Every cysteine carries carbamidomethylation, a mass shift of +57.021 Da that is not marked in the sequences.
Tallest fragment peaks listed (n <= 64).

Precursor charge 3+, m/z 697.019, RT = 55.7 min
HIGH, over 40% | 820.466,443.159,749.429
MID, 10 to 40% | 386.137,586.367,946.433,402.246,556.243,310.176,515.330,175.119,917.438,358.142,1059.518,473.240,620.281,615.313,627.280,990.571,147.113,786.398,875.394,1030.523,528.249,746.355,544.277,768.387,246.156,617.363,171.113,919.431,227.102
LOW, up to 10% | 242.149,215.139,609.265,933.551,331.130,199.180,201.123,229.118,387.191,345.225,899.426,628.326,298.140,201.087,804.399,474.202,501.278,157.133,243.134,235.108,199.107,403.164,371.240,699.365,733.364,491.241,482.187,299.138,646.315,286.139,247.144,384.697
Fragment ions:
147.113  y1 +K
310.176  y2 +Y
473.240  y3 +Y
544.277  y4 +A
615.313  y5 +A
746.355  y6 +M
875.394  y7 +E
946.433  y8 +A
1059.518  y9 +I
628.326  b6
699.365  b7 +A
786.398  b8 +S
917.438  b9 +M
1030.523  b10 +L
227.102  b2-NH3
768.387  b8-H2O
384.697  b8-H2O++
899.426  b9-H2O
286.139  internal DAV
403.164  internal AEMA
Best hit: DKDAVVASMLIAEMAAYYK, 99%
Elemental formula: C93H149N21O29S2
Calculated mass: 2088.0271 Da
Matched intensity: 26%
Cleavages seen: 13 of 18
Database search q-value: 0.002
Protein match: Phosphoglucomutase (Cthe_1265, A3DEW8)
Order taken from the database: D1-V6

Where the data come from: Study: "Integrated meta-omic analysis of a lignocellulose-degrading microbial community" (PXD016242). Sample conditions: organism: SEM1b microbial consortium (Ruminiclostridium thermocellum, Coprothermobacter proteolyticus, Methanothermobacter thermautotrophicus and others); material: cells from culture; medium: spruce cellulose medium; time: 13 h. The peptides come from proteins digested with trypsin. These are HCD spectra acquired on Q Exactive.